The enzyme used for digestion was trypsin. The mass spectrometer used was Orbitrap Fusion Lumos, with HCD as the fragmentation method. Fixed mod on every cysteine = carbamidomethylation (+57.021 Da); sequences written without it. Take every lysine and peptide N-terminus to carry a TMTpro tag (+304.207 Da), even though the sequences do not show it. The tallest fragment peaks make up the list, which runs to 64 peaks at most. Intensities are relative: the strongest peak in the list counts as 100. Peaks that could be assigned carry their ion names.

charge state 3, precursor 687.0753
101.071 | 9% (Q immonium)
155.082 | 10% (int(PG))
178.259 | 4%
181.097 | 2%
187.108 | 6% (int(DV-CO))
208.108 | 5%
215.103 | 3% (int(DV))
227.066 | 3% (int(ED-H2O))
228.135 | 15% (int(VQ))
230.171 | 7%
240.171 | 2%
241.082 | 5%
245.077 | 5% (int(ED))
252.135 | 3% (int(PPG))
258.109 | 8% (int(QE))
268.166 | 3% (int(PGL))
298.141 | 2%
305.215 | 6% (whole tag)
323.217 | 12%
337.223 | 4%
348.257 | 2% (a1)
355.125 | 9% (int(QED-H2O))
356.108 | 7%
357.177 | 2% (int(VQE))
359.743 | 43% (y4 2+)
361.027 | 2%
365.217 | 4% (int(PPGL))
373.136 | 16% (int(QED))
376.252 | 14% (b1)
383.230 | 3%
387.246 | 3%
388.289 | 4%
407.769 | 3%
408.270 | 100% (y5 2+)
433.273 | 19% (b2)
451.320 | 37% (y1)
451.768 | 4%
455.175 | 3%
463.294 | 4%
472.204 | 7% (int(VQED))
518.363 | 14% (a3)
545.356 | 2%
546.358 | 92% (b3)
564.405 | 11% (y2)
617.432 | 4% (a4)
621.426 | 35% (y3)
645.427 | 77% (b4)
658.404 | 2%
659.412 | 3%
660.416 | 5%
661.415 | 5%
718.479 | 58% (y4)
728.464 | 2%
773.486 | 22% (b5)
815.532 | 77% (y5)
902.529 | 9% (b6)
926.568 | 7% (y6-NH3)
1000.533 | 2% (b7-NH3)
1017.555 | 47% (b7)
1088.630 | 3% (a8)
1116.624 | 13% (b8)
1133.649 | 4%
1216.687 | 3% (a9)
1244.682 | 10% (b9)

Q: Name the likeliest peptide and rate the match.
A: AGIVQEDVQPPGLK
Posterior probability: 0.99

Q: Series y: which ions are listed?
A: y1, y2, y3, y4 and y5.

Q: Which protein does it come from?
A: Small integral membrane protein 20 (Smim20, D3Z7Q2), residues 47 to 60.

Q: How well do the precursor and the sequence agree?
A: The error is +3.4 ppm relative to the theoretical m/z of 687.0730.